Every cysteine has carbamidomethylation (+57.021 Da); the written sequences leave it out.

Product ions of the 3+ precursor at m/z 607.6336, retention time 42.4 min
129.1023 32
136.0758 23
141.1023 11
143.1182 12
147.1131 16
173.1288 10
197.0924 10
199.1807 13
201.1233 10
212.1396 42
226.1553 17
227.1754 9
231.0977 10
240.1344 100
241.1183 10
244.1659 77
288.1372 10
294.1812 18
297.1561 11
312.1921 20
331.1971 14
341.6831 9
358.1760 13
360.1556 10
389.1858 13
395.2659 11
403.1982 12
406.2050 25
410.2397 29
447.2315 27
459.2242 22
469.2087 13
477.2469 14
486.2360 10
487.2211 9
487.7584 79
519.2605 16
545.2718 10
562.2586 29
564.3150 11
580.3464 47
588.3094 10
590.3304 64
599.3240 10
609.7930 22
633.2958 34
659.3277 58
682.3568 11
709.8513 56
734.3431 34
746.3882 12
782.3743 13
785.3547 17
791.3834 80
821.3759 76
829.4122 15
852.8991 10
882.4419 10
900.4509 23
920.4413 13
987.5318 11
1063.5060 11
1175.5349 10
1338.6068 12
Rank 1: (+26.02)-VNYTVEDIRADGMSPK [80%]
Observed mass: 1819.879 Da
Interpreted peaks:
| m/z | ion |
|---|---|
| 129.1023 | y1-18 |
| 136.0758 | imm. Y |
| 147.1131 | y1 |
| 173.1288 | internal TV-28 |
| 201.1233 | internal TV |
| 212.1396 | a2 |
| 226.1553 | y2-18 |
| 240.1344 | b2 |
| 244.1659 | y2 |
| 331.1971 | y3 |
| 403.1982 | b3 |
| 486.2360 | b4-18 |
| 487.2211 | b4-17 |
| 487.7584 | y9^2 |
| 519.2605 | y5 |
| 545.2718 | y10^2 |
| 609.7930 | y11^2 |
| 659.3277 | y12^2 |
| 709.8513 | y13^2 |
| 782.3743 | y14-18^2 |
| 791.3834 | y14^2 |

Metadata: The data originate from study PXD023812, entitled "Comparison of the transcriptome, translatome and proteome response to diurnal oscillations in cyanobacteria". organism=Synechocystis sp. PCC 6803 substr. GT-I. Experimental condition: strain: PCC 6803 substrain GT-I; material: cells; medium: BG-11; setting: turbidostat photobioreactor, artificial day-night light regime, 7% CO2. Digestion protease: trypsin. Spectra were recorded on Q Exactive HF using HCD fragmentation.